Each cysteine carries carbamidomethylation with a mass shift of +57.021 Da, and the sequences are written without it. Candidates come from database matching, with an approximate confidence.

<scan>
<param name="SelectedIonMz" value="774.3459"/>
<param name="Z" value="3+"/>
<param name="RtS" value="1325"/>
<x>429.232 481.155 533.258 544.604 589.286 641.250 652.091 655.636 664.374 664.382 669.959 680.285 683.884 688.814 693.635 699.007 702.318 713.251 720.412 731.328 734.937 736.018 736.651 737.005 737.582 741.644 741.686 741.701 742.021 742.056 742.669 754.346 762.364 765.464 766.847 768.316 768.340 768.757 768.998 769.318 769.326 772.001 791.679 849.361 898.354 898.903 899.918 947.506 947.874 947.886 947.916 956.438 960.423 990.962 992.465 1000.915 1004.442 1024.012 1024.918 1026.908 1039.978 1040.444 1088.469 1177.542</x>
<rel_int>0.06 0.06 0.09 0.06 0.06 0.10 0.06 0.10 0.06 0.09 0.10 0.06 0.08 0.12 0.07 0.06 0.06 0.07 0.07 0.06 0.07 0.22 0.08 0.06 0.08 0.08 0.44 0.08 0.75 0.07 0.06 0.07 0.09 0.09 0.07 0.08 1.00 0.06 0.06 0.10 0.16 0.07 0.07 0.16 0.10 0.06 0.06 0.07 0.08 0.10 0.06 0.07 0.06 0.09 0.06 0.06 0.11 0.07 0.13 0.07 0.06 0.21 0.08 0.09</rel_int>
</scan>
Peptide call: EIAIVHS[+79.9663]DAEKEQEEEEQK (prob. 90%)
Modified residues: phosphorylation on S7 | Molecular formula: C93H150N25O42P | Share of listed intensity explained: 45% | Bond coverage: 7 of 18 | Neutral mass: 2320.016 Da
Annotation: 768.340 = p-H2O+++ | 742.021 = p-H3PO4+++ isotope | 741.686 = p-H3PO4+++ | 849.361 = y_14-H3PO4++ | 688.814 = y_11++ | 1004.442 = y_16++ | 669.959 = y_16+++ | 947.886 = y_15++ | 898.354 = y_14++ | 533.258 = y_4 | 990.962 = y_17-H3PO4++ | 693.635 = y_17+++ | 731.328 = y_18+++ | 898.903 = y_15-H3PO4++

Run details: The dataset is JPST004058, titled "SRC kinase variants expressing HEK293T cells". Source species: Homo sapiens. Sample details: strain: HEK293T; material: cell lysate; extract: TiO2 phosphopeptide enrichment. Digestion protease: trypsin.